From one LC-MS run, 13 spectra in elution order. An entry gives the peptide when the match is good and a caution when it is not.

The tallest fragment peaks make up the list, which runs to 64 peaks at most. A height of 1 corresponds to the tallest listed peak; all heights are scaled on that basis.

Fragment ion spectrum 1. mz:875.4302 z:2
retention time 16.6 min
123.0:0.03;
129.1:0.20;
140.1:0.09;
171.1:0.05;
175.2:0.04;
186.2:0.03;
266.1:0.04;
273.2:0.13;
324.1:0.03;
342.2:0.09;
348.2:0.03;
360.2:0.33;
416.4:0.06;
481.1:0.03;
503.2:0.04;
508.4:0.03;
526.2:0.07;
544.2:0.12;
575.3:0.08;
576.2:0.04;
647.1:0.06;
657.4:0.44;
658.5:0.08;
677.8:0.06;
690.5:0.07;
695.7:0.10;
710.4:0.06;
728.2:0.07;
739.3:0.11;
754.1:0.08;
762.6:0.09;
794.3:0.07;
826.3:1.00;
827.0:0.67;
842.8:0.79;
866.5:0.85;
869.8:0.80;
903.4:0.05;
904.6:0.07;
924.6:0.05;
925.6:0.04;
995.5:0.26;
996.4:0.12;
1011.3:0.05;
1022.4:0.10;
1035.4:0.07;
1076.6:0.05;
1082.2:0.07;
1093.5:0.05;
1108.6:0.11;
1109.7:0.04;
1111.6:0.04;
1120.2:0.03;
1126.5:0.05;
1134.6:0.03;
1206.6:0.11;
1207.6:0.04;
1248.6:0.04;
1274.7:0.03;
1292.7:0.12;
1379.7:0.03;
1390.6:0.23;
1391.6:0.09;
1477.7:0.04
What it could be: {"SGKSPSPSPTS(+79.97)PGSLRK": "95%"}
Molecular formula: C70H121N22O28P | Calculated mass: 1748.8458 Da | Share of listed intensity explained: 59% | Species: Mus musculus
Fragment assignments:
129.1 y1-18
273.2 b3
342.2 b4-18
360.2 b4
416.4 y3
503.2 y4
526.2 b6-18
544.2 b6
575.3 b13-98^2+
657.4 y6
658.5 y6 isotope
690.5 y14-98^2+
695.7 y13^2+
710.4 b8-18
728.2 b8
739.3 y14^2+
826.3 precursor-98^2+
866.5 precursor-18^2+
924.6 y9-98
995.5 b11-98
996.4 b11-98 isotope
1022.4 y9
1076.6 b11-17
1093.5 b11
1108.6 y11-98
1206.6 y11
1207.6 y11 isotope
1292.7 y13-98
1379.7 y14-98
1390.6 y13
1391.6 y13 isotope
1477.7 y14

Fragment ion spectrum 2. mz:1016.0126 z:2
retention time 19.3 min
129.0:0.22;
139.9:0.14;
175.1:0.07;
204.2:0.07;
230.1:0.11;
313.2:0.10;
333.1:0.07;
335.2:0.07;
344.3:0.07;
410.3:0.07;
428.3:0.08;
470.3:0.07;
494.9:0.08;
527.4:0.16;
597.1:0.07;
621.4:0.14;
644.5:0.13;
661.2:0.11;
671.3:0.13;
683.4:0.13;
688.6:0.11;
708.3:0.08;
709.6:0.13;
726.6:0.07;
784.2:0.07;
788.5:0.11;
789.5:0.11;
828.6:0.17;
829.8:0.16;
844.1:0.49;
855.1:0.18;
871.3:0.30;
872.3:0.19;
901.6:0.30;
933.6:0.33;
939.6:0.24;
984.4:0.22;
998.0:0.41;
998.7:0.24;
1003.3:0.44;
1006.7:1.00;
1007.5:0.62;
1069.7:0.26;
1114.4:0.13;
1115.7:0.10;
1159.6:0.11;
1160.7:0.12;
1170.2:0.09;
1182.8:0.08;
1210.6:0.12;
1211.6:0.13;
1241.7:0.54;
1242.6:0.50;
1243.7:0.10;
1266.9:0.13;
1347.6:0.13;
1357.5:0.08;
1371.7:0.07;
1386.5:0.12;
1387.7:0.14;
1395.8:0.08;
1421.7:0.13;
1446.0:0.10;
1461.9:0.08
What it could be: {"TQNPQNHLLLSQEGHSAR selected as M+1": "99%"}
Molecular formula: C84H136N30O29 | Calculated mass: 2029.0089 Da | Share of listed intensity explained: 33% | Species: Mus musculus
Fragment assignments:
175.1 y1
230.1 b2
333.1 y3
344.3 b3
470.3 y4
527.4 y5
597.1 y11-18^2+
683.4 b6
784.2 y7
844.1 y15^2+
871.3 y8
872.3 y8 isotope
933.6 b8
984.4 y9
1006.7 precursor-18^2+
1159.6 b10
1210.6 y11
1347.6 y12
1461.9 y13

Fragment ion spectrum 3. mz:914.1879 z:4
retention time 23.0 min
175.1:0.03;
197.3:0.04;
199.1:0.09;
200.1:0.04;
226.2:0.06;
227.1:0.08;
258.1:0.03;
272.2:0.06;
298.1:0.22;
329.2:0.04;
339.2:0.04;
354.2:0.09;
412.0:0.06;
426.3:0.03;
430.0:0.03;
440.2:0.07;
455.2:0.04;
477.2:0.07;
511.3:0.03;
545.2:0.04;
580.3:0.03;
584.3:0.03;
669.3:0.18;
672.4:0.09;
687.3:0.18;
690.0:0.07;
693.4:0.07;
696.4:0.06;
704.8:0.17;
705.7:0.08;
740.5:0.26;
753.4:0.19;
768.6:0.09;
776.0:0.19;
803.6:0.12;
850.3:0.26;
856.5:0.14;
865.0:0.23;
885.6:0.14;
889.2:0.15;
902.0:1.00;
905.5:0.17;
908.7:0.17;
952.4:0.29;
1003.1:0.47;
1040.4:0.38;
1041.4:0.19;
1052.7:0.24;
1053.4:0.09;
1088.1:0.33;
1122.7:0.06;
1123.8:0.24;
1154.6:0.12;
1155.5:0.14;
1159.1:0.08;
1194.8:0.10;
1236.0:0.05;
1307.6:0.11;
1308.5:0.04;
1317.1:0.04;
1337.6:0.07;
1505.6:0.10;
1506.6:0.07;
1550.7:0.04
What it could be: {"KAQEETPQQPEAAAAVTTPVTPAGHSHPETN(+0.98)SNEK": "90%", "KAQEETPQQPEAAAAVTTPVTPAGHSHPETNSN(+0.98)EK": "5%"}
The peaks do not settle the modification site.
Molecular formula: C153H241N45O59 | Calculated mass: 3652.7241 Da | Share of listed intensity explained: 57% | Species: Mus musculus
Fragment assignments (best match):
258.1 y2-18
440.2 b4-17
477.2 y4
687.3 b6
693.4 y6
704.8 b13^2+ or y13^2+
740.5 b14^2+
753.4 y14^2+
776.0 b15^2+
902.0 y17^2+
952.4 y18^2+
1003.1 y19^2+
1040.4 b9
1041.4 b9 isotope
1052.7 y20^2+
1088.1 y21^2+
1123.8 y22^2+ or b22^2+
1159.1 y23^2+ or b23^2+
1194.8 y24^2+
1307.6 y26^2+
1505.6 y14
1506.6 y14 isotope
1550.7 b15

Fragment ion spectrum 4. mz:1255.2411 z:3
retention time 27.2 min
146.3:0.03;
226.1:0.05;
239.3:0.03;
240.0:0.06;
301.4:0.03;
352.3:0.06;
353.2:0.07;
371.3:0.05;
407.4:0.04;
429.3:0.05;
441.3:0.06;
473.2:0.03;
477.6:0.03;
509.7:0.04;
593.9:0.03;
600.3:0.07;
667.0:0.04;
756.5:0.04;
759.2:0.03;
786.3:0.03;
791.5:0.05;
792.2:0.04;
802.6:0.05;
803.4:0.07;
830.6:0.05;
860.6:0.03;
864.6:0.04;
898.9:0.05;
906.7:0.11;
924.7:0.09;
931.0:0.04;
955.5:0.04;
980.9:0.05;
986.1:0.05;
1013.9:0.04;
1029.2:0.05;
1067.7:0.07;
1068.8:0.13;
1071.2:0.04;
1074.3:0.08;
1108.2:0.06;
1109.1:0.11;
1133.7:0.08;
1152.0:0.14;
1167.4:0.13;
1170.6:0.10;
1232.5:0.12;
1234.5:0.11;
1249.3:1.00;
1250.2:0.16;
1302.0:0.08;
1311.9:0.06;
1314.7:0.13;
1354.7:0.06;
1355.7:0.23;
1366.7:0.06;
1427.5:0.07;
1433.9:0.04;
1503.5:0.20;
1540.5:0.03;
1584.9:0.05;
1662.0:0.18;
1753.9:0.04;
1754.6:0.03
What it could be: {"QQLAPGYPKAPGSSEDSSDTSSEDEEDAKRPQMPK selected as M+1": "90%"}
Molecular formula: C155H244N44O63S | Calculated mass: 3761.6963 Da | Share of listed intensity explained: 42% | Species: Mus musculus
Fragment assignments:
226.1 y2-18
240.0 b2-17
352.3 b3-18
353.2 b3-17
441.3 b4
830.6 y14^2+
924.7 y16^2+
1068.8 y19^2+
1133.7 b11-18
1234.5 y22^2+
1249.3 precursor-18^3+
1503.5 y28^2+
1584.9 y29^2+
1662.0 y31^2+
1753.9 y33^2+

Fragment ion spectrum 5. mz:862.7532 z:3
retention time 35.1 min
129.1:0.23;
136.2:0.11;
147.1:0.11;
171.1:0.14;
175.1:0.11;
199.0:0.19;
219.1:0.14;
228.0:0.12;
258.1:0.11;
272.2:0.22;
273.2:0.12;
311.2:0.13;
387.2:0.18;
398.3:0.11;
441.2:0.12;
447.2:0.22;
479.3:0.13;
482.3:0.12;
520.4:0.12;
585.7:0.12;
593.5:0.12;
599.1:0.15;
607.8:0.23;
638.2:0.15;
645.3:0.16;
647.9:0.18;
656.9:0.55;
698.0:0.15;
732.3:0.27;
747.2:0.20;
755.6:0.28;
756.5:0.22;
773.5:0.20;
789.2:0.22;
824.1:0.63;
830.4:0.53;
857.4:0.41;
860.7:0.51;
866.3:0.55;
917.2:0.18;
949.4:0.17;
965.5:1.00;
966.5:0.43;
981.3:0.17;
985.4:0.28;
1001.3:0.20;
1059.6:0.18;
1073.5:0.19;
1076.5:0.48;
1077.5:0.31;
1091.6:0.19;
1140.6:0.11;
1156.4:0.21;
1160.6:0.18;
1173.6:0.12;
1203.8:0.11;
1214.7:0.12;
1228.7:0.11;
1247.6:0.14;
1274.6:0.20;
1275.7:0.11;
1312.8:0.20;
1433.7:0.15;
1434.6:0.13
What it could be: {"ALEQSHSLPLPTPSSTS(+79.97)PTKGNTR": "65%", "ALEQSHSLPLPTPSS(+79.97)TSPTKGNTR": "15%", "ALEQSHSLPLPTPS(+79.97)STSPTKGNTR": "10%", "ALEQSHSLPLPTPSST(+79.97)SPTKGNTR": "10%"}
The peaks do not settle the modification site.
Species: Mus musculus
Fragment assignments (best match):
175.1 y1
258.1 y2-18
387.2 y7^2+
447.2 y4
482.3 b9^2+
607.8 y12-98^2+
638.2 b12^2+ or a6
656.9 y12^2+
773.5 y7 or b15^2+
824.1 b16^2+
830.4 precursor-98^3+
860.7 y16^2+
866.3 b8
1059.6 b10-17
1073.5 y20^2+
1076.5 b10
1077.5 b10 isotope
1156.4 b22^2+
1173.6 b11
1274.6 b12
1275.7 b12 isotope

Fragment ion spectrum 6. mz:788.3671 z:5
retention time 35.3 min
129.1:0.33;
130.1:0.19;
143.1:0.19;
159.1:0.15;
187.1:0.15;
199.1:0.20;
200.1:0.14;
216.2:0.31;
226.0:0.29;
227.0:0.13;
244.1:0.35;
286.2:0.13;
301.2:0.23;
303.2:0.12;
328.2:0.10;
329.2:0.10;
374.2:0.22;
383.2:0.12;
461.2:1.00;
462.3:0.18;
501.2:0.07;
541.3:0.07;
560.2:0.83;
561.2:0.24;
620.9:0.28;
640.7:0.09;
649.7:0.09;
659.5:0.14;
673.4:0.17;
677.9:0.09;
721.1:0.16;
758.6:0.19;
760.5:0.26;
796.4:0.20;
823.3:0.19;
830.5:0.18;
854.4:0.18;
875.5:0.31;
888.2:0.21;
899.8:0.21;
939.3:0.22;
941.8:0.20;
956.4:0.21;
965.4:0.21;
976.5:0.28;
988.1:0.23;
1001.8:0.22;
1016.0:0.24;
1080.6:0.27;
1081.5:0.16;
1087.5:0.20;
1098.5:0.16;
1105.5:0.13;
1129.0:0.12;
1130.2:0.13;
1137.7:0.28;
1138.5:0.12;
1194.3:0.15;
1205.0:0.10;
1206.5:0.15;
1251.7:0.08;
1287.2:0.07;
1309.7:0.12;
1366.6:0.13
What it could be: {"TGGIGDSRPPSFHPHASGGSQENLDNDTETDSLVSAQR selected as M+1": "95%"}
Molecular formula: C161H250N52O64 | Calculated mass: 3935.7906 Da | Share of listed intensity explained: 49% | Species: Mus musculus
Fragment assignments:
159.1 b2
216.2 b3
286.2 y2-17
303.2 y2
329.2 b4
374.2 y3
461.2 y4
462.3 y4 isotope
501.2 b6
560.2 y5
561.2 y5 isotope
673.4 y6
677.9 b21^3+
760.5 y7
875.5 y8
976.5 y9
988.1 b29^3+
1016.0 b21^2+
1080.6 b22^2+
1087.5 y10-18
1105.5 y10
1137.7 b23^2+
1194.3 b24^2+
1206.5 y11
1251.7 b25^2+
1309.7 b13

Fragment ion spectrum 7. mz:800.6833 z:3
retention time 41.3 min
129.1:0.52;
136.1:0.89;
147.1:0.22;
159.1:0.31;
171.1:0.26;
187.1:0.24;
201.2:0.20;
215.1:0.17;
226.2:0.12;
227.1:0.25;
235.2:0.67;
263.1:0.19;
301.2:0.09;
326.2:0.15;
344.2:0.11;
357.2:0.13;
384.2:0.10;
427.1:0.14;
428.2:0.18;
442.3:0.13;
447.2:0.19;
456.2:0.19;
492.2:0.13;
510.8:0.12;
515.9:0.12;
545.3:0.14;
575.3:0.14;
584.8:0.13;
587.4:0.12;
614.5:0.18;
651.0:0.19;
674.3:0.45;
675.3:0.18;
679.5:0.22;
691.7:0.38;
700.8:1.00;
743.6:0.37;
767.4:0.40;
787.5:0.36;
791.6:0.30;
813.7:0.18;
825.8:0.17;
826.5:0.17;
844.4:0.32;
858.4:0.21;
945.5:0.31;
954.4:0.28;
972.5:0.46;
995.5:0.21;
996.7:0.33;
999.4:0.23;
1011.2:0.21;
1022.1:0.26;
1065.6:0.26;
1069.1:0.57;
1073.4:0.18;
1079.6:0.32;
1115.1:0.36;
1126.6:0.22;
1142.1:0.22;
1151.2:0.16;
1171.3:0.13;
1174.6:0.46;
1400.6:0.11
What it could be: {"VYNDGYDDDNYDYIVKNGEK selected as M+1": "99%"}
Molecular formula: C105H147N25O40 | Calculated mass: 2398.0237 Da | Share of listed intensity explained: 35% | Species: Mus musculus
Fragment assignments:
129.1 y1-18
136.1 Imm-Y
147.1 y1
235.2 a2
263.1 b2
447.2 y4
492.2 b4
575.3 y5
674.3 y6
675.3 y6 isotope
767.4 y19^3+
787.5 y7
844.4 y14^2+
954.4 y16^2+
1065.6 y9
1069.1 y18^2+
1171.3 b10

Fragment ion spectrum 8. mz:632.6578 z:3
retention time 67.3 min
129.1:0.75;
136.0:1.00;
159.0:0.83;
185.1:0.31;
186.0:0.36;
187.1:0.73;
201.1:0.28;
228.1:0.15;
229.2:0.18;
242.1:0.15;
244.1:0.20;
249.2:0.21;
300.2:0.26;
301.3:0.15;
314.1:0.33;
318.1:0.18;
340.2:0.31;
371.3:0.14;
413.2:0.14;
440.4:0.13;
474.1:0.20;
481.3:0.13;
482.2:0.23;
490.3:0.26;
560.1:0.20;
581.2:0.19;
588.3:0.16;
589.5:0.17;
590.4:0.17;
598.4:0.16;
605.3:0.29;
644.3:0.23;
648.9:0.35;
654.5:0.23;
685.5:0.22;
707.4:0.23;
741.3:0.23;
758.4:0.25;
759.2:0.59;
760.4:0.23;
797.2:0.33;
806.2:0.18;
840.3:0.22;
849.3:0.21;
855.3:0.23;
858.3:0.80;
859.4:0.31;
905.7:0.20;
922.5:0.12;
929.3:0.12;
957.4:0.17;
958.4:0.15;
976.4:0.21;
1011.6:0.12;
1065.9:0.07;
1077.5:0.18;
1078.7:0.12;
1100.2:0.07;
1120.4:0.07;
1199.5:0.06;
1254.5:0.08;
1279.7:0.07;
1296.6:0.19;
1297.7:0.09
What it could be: {"SVLAEVPNQVVDYYNGK selected as M+1": "99%"}
Molecular formula: C85H131N21O28 | Calculated mass: 1893.9472 Da | Share of listed intensity explained: 52% | Species: Mus musculus
Fragment assignments:
129.1 y1-18
136.0 Imm-Y
159.0 a2
186.0 y2-18
187.1 b2
300.2 b3 or y3-18
318.1 y3
371.3 b4
481.3 y4
482.2 b5-18
581.2 b6-18
644.3 y5
648.9 y11^2+
741.3 y6-18
759.2 y6
840.3 y7-18
855.3 y15^2+
858.3 y7
859.4 y7 isotope
957.4 y8
1199.5 y10
1296.6 y11
1297.7 y11 isotope

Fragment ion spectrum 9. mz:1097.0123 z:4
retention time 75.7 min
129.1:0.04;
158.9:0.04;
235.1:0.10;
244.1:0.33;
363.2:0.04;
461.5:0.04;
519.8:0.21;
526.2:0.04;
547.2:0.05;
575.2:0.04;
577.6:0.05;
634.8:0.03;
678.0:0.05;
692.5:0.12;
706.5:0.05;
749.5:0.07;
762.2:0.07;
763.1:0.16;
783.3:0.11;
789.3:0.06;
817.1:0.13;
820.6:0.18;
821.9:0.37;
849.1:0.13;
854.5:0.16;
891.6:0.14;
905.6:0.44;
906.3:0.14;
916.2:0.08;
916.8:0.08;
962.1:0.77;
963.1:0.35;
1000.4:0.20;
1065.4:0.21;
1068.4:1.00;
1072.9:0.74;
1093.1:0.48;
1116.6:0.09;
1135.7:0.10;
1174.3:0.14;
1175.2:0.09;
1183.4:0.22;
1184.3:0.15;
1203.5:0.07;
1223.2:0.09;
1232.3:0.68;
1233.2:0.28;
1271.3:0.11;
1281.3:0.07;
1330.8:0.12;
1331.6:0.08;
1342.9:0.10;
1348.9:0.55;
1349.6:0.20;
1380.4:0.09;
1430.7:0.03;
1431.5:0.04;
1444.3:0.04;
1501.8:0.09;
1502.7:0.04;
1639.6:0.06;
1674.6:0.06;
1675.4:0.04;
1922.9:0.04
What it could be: {"ASDDWWEGRHNGIDGLIPHQYIVVQDTEDGVVERSS(+79.97)PK": "80%", "ASDDWWEGRHNGIDGLIPHQYIVVQDTEDGVVERS(+79.97)SPK": "20%"}
The peaks do not settle the modification site.
Species: Mus musculus
Fragment assignments (best match):
129.1 y1-18
244.1 y2
519.8 y9^2+
547.2 a5
575.2 b5
678.0 b11^2+
692.5 y12^2+
706.5 b12^2+
763.1 b13^2+
783.3 y6
817.1 b21^3+
820.6 b14^2+
821.9 y21^3+
849.1 b15^2+
854.5 b22^3+ or y15-18^2+
905.6 b16^2+
916.2 y24^3+
962.1 b17^2+
1072.9 precursor-98^4+
1116.6 b29^3+
1135.7 b30^3+ or y10-18
1183.4 y21-98^2+ or y20^2+
1223.2 y21-18^2+
1232.3 y21^2+
1271.3 y33^3+
1281.3 b22^2+
1330.8 b23^2+
1348.9 b36-98^3+
1380.4 b24^2+
1431.5 y25^2+
1444.3 b25^2+
1501.8 b26^2+
1639.6 b14
1674.6 b29^2+
1922.9 b17

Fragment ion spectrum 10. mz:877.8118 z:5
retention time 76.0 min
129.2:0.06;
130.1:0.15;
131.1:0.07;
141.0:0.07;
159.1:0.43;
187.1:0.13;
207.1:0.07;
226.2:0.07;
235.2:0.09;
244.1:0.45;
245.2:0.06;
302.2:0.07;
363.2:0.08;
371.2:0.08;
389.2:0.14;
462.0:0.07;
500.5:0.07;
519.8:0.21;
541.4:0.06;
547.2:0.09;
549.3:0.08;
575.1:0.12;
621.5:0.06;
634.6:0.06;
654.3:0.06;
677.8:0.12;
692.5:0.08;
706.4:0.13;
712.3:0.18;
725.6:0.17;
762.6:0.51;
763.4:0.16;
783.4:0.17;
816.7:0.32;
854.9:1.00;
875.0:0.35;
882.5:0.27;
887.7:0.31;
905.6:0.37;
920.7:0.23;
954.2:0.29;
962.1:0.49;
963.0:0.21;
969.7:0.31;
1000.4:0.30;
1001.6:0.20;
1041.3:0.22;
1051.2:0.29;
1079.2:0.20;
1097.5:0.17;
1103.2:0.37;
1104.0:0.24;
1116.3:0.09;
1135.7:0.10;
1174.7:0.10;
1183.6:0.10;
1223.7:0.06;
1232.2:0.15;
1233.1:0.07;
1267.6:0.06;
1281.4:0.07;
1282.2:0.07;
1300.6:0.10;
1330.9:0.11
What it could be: {"ASDDWWEGRHNGIDGLIPHQYIVVQDTEDGVVERSS(+79.97)PK": "75%", "ASDDWWEGRHNGIDGLIPHQYIVVQDTEDGVVERS(+79.97)SPK": "20%"}
The peaks do not settle the modification site.
Species: Mus musculus
Fragment assignments (best match):
129.2 y1-18
130.1 y1-17
141.0 b2-18
226.2 y2-18
244.1 y2
371.2 b4-18
389.2 b4
519.8 y9^2+
547.2 a5
575.1 b5
654.3 y5
677.8 b11^2+
692.5 y12^2+
706.4 b12^2+
762.6 b20^3+
783.4 y6
816.7 b21^3+
882.5 y7
887.7 b23^3+
905.6 b16^2+
920.7 b24^3+ or y17-98^2+
962.1 b17^2+
969.7 y17^2+
1001.6 b26^3+ or b18-18^2+
1051.2 y18^2+
1079.2 b19^2+
1103.2 b9
1135.7 b30^3+
1174.7 y20-18^2+
1183.6 y20^2+
1232.2 y21^2+
1281.4 b22^2+
1330.9 b23^2+

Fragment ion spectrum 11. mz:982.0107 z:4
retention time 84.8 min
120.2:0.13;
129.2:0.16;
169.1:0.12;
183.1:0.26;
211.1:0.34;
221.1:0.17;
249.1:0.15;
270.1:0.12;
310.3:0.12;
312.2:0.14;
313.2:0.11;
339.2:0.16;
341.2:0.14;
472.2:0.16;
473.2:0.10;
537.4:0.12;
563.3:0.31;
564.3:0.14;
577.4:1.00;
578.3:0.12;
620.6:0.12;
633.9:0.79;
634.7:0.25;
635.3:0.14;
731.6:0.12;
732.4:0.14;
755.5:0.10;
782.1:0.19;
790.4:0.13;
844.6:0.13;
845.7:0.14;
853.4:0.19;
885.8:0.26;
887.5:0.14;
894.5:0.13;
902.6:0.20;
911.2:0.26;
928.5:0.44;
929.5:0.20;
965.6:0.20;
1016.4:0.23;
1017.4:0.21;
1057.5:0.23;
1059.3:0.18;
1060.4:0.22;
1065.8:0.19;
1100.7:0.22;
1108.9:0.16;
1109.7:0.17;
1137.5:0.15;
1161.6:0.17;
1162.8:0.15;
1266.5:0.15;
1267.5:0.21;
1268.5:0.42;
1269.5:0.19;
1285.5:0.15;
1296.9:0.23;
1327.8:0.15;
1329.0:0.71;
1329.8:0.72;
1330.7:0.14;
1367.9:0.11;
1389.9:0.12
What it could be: {"RYQDAPGVEHIPVVQIDLSVPLKVPGMPM(+15.99)SDQYVK selected as M+3": "35%", "RYQDAPGVEHIPVVQIDLSVPLKVPGM(+15.99)PMSDQYVK selected as M+3": "25%", "RYQ(+0.98)DAPGVEHIPVVQIDLSVPLKVPGMPM(+15.99)SDQYVK selected as M+2": "15%", "RYQDAPGVEHIPVVQ(+0.98)IDLSVPLKVPGMPM(+15.99)SDQYVK selected as M+2": "10%"}
Species: Mus musculus
Fragment assignments (best match):
129.2 a1 or y1-18
537.4 y4
563.3 b4
564.3 b4 isotope
577.4 b10^2+
633.9 b11^2+
845.7 b15^2+
853.4 y15^2+
887.5 b8
1016.4 b9 or b18^2+
1060.4 y19^2+
1266.5 b11
1268.5 y11
1269.5 y11 isotope
1327.8 b24^2+
1329.0 y24^2+

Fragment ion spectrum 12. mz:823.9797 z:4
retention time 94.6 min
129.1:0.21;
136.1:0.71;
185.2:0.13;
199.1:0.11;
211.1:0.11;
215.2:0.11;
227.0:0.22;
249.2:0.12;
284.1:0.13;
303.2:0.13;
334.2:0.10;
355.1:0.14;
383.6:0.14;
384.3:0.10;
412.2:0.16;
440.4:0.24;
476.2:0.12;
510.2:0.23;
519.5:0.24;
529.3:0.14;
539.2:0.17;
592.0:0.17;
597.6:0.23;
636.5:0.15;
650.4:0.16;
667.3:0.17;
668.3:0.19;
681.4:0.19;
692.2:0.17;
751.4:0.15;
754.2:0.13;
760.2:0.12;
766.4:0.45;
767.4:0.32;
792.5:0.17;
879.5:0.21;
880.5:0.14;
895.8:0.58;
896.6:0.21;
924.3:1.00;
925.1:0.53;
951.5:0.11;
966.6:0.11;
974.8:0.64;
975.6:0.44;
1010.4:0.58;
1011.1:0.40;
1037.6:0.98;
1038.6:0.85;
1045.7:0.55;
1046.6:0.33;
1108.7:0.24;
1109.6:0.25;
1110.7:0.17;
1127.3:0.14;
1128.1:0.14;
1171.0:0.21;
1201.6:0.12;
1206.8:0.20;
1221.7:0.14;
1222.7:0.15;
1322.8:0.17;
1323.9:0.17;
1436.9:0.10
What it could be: {"KPEIAQVIASYAATGPEQLTLAPGQLILIRK selected as M+3": "85%", "KPEIAQ(+0.98)VIASYAATGPEQLTLAPGQLILIRK selected as M+2": "10%"}
Deamidation and a 13C precursor both add about 1 Da.
Molecular formula: C150H253N39O43 | Calculated mass: 3288.8809 Da | Share of listed intensity explained: 55% | Species: Mus musculus
Fragment assignments (best match):
129.1 y1-18
136.1 Imm-Y
303.2 y2
334.2 b6^2+
355.1 b3
383.6 b7^2+
440.4 b8^2+
519.5 b10^2+ or y9^2+
529.3 y4
539.2 b5
597.6 y16^3+
636.5 b12^2+
667.3 b6
766.4 b7
879.5 b8
880.5 b8 isotope
895.8 y16^2+
924.3 y17^2+
974.8 y18^2+
1010.4 y19^2+
1037.6 y9 or b10
1045.7 y20^2+
1108.7 y10
1127.3 y21^2+ or b22^2+
1171.0 y22^2+
1221.7 y11
1322.8 y12
1323.9 y12 isotope

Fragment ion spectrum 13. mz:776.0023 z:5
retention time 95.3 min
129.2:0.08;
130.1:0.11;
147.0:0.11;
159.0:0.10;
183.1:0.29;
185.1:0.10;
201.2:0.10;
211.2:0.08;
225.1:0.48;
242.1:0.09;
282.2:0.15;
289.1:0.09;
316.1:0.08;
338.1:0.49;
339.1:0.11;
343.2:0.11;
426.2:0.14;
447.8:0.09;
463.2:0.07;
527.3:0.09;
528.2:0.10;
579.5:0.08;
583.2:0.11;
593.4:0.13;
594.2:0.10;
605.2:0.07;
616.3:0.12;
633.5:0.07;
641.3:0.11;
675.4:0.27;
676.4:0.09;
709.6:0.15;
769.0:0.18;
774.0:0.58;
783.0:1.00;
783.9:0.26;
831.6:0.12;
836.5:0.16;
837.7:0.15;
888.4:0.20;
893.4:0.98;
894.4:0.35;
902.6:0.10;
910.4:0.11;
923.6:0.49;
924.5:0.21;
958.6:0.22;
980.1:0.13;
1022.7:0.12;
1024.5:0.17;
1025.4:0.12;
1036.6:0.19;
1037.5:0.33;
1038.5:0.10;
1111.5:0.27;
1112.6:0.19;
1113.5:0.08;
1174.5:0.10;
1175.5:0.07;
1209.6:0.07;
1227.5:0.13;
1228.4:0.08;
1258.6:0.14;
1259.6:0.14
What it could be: {"SHIPEQLMHIYSQPIAILQTSDLFSMPEQLHAAK selected as M+2": "98%"}
Molecular formula: C174H273N45O51S2 | Calculated mass: 3872.9594 Da | Share of listed intensity explained: 50% | Species: Mus musculus
Fragment assignments:
147.0 y1
225.1 b2
289.1 y3
338.1 b3
426.2 y4
675.4 b11^2+
783.0 b13^2+
831.6 b14^2+
893.4 y8
894.4 y8 isotope
923.6 b16^2+
958.6 y17^2+
980.1 b17^2+
1024.5 y9
1025.4 y9 isotope
1036.6 b18^2+
1111.5 y10
1112.6 y10 isotope
1258.6 y11

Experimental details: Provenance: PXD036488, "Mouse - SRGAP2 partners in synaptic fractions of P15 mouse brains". Sample source (organism): Mus musculus. The sample: strain: Swiss; material: brain synaptic membrane fraction; time: postnatal day 15; extract: co-immunoprecipitation, on-bead tryptic digest. Digest: trypsin. How were the spectra acquired? On Orbitrap Fusion, using HCD. MS2 resolution: low (0.5 m/z tolerance).